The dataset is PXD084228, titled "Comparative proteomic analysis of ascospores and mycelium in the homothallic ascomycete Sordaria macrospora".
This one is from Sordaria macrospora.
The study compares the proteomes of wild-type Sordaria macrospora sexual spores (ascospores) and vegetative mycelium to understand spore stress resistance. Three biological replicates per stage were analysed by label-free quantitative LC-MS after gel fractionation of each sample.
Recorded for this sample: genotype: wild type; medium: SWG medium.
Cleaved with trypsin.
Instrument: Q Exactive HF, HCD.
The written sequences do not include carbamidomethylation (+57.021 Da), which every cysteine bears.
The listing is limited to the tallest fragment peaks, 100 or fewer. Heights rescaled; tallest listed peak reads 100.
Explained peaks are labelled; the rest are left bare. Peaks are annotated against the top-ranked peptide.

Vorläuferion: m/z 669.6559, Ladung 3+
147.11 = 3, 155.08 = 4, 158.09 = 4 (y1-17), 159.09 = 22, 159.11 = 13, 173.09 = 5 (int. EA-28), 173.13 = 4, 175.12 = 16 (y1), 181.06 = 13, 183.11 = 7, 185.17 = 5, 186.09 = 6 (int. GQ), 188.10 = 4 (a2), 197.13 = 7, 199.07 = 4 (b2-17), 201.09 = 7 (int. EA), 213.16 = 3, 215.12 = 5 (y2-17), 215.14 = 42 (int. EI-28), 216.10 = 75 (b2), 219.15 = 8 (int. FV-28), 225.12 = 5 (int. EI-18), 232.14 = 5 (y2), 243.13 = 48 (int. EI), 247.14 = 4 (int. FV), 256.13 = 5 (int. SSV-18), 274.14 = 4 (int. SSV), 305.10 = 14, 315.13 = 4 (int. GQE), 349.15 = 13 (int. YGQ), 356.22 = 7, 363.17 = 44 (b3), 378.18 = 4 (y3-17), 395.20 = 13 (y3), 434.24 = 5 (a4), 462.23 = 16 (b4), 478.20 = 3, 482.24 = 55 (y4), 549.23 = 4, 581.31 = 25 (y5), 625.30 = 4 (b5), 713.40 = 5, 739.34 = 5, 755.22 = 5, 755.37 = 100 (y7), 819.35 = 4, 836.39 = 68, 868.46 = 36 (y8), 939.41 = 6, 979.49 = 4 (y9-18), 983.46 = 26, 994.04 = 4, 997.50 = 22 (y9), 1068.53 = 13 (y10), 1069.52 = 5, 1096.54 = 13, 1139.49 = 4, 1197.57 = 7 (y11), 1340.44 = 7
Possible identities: {"SQFVYGQEAEISSVSYGR": 0.99}
Elemental formula: C88H131N23O31 | Source protein: Uncharacterized protein (SMACR_01977, A0A8S8ZPR4)